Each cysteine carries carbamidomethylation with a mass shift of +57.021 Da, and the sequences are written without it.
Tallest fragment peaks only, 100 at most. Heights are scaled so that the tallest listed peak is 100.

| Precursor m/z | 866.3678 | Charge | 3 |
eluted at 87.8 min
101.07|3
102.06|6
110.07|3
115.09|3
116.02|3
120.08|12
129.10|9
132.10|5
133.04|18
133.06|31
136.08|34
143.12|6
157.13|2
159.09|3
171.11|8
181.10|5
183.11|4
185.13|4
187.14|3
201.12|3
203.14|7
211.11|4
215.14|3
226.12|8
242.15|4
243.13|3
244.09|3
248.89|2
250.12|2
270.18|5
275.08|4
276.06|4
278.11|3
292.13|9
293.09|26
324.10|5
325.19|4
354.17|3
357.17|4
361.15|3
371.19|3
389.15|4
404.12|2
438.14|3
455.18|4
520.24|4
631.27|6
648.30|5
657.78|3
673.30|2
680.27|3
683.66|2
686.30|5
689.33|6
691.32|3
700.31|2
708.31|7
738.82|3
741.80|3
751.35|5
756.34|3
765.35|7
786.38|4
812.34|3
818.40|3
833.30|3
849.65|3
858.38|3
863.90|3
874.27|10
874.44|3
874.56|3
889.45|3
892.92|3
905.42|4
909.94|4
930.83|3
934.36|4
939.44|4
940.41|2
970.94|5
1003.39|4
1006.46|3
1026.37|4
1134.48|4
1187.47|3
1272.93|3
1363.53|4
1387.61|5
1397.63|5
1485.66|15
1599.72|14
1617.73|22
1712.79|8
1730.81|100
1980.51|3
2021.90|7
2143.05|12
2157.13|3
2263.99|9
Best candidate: GIVDQCCTSICSLYQLENYCN
How sure: good
Theoretical neutral mass: 2596.0702 Da
Cleavages seen: 7 of 20
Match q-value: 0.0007
Order not fixed by the main ion series: G1-I2, D4-C6, C7-T8, S9-I10, C11-Y19
Identified fragments:
- 101.07: imm Q
- 102.06: imm E
- 133.04: imm C(cam)
- 133.06: y1
- 136.08: imm Y
- 143.12: a2
- 171.11: b2
- 270.18: b3
- 275.08: y2-18
- 276.06: y2-17
- 293.09: y2
- 357.17: LEN internal
- 371.19: QLE internal
- 438.14: y3-18
- 520.24: LENY internal
- 673.30: b6
- 934.36: b8
- 1003.39: b9-18
- 1134.48: b10
- 1363.53: b12-18

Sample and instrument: The sample is from Mus musculus. The sample: extract: 80% acetonitrile supernatant, HLB solid phase extraction, reduced and alkylated peptides. The analysis was done without digesting the sample with a protease. Source instrument: Q Exactive.